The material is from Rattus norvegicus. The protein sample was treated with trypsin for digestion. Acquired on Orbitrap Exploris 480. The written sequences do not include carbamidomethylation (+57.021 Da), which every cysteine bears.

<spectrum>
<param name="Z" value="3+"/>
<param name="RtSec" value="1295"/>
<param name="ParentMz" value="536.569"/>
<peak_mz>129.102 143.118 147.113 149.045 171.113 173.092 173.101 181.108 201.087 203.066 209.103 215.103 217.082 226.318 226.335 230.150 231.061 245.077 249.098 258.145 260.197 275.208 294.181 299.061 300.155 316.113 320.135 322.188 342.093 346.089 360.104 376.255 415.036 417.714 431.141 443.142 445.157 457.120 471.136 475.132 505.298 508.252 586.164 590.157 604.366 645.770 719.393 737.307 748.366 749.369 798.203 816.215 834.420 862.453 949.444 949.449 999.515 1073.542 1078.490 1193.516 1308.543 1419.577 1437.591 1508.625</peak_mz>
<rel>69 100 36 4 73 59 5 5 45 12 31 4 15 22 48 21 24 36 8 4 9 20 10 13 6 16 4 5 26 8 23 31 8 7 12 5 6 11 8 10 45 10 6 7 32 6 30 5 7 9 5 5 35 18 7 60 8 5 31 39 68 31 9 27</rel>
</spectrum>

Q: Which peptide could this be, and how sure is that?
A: VAEDDEDDDVETKK
Confidence in the match: very strong, 99%
Other possibilities: none in contention

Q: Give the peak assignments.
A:
143.118  a2
171.113  b2
129.102  y1-H2O
1308.543  y11
949.449  y8
173.092  internal AE-CO
201.087  internal AE
505.298  y4
1193.516  y10
245.077  internal ED
147.113  y1
834.420  y7
604.366  y5
1078.490  y9
376.255  y3
1419.577  y12-H2O
719.393  y6
1508.625  y13
342.093  internal EDD-H2O
231.061  internal DD
360.104  internal EDD
230.150  internal TK
275.208  y2
316.113  internal AED
217.082  internal ED-CO
431.141  internal AEDD
203.066  internal DD-CO
475.132  internal DDED
1437.591  y12
346.089  internal DDD
417.714  y7++
445.157  internal DDDV
300.155  b3
645.770  y11-H2O++
215.103  internal DV

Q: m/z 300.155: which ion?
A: The peak at m/z 300.155 is the ion b3, which here means the first 3 residues (VAE), charge 1+.